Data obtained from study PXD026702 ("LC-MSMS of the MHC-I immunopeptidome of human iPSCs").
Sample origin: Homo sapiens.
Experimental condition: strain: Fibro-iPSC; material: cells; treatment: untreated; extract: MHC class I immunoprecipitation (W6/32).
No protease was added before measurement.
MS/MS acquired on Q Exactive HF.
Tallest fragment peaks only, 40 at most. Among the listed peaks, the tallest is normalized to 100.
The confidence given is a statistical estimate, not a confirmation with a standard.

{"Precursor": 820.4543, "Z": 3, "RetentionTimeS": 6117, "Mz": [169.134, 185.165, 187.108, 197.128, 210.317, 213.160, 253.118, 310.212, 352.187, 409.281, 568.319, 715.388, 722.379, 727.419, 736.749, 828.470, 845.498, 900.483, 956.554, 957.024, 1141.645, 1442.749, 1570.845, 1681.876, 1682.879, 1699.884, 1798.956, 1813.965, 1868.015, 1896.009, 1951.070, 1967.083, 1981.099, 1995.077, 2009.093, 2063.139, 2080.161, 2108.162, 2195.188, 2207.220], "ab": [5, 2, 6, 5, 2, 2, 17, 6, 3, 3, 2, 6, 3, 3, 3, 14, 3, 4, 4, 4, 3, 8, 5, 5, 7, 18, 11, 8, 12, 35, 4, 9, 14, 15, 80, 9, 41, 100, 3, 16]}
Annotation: 253.118 -> y2 +SF, 352.187 -> y3 +V, 568.319 -> b6, 715.388 -> b7 +F, 828.470 -> b8 +L, 1141.645 -> b11 +KNA, 1442.749 -> b13 +WD, 1570.845 -> b14 +K, 1699.884 -> b15 +E, 1896.009 -> b17 +PV, 2009.093 -> b18 +L, 2108.162 -> b19 +V, 2207.220 -> b20 +V, 1681.876 -> b15-H2O, 1868.015 -> a17, 1981.099 -> a18, 2080.161 -> a19, 169.134 -> internal-PV-CO, 185.165 -> internal-VL-CO, 187.108 -> internal-VS, 197.128 -> internal-PV, 213.160 -> internal-VL, 310.212 -> internal-PVL, 409.281 -> internal-PVLV, 1682.879 -> b15-H2O 13C
Best candidate: [Acetyl]-AARVGAFLKNAWDKEPVLVVSF
Estimated confidence: 0.99
Mods: acetylation on the N-terminus
Error: +1.5 ppm
Intensity explained: 83%
Bonds covered: 11 of 21
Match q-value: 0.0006
Protein: NADH dehydrogenase [ubiquinone] 1 alpha subcomplex subunit 3 (NDUFA3, O95167)
Organism: Homo sapiens
Neutral mass: 2458.341 Da
Order taken from the database: A1-A6, K9-A11, W12-D13, P16-V17, S21-F22